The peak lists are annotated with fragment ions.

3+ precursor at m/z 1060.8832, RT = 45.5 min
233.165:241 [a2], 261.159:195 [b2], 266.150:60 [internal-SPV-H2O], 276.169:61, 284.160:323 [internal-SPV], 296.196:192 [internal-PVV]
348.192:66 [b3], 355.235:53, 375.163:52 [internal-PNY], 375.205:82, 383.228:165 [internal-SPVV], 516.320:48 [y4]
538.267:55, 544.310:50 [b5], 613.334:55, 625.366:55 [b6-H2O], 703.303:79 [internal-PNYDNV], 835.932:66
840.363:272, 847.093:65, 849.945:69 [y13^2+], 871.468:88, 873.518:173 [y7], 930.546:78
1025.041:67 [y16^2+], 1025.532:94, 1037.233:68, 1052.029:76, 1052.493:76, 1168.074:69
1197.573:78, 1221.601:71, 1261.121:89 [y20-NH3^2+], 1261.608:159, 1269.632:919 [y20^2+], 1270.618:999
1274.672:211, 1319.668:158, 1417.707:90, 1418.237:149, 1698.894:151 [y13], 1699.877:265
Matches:
  FLSPVVPNYDNVHPNYH(cam)KEPFLQQLK	unlikely
  FLSPVVPNYDNVHPNYHK(cam)EPFLQQLK	unlikely
  FLSPVVPNYDNVHPNYHKE(cam)PFLQQLK	unlikely
The doubt is over which residue is modified.

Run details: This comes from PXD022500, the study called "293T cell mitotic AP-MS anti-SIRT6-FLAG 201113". Biological source: Homo sapiens. The sample: strain: HEK293T; material: cells; treatment: paclitaxel (mitotic arrest); time: mitosis; medium: DMEM with 10% fetal bovine serum; extract: anti-FLAG immunoprecipitation, in-gel digest. Enzyme used for proteolysis: trypsin. Peptides were fragmented with HCD and the spectra were recorded on Q Exactive HF.